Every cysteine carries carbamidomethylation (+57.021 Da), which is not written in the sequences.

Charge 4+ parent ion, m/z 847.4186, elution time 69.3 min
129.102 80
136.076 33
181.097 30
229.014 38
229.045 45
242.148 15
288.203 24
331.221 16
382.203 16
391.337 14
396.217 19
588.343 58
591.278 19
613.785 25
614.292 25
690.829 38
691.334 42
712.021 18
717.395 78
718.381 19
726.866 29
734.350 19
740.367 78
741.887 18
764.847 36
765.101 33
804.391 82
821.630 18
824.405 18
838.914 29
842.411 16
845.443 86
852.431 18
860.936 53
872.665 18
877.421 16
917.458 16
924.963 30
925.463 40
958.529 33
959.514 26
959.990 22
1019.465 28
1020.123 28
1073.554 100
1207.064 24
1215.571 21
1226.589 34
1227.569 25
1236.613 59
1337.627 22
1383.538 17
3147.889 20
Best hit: KFEGEPATHTQPGVQLQSNTYDLQESNVRL (confidence 0.90)
Molecular formula: C146H228N42O51
Theoretical neutral mass: 3385.6539 Da
Explained intensity: 56%
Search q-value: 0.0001
Source protein: Septin-6 (SEPTIN6, Q14141)
Organism: Homo sapiens
Order not fixed by the main ion series: K1-E5, P6-Q11, P12-G13, S18-T20, S26-V28, R29-L30
Marked peaks:
136.076  imm Y
242.148  QL internal
288.203  y2
588.343  y5
591.278  b5
613.785  b11++
614.292  b11++ isotope
690.829  b13++
691.334  b13++ isotope
717.395  y6
740.367  b14++
804.391  b15++
842.411  b8-H2O
845.443  y7
852.431  b16-NH3++
860.936  b16++
924.963  b17++
925.463  b17++ isotope
958.529  y8
1073.554  y9
1226.589  b11
1236.613  y10

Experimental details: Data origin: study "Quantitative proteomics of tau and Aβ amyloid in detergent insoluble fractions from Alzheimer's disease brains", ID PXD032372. Sample source (organism): Homo sapiens. Recorded for this sample: material: frontal cortex; clinical group: Alzheimer's disease. The digestion used Lys-N. Mass spectrometer Orbitrap Eclipse, fragmentation HCD.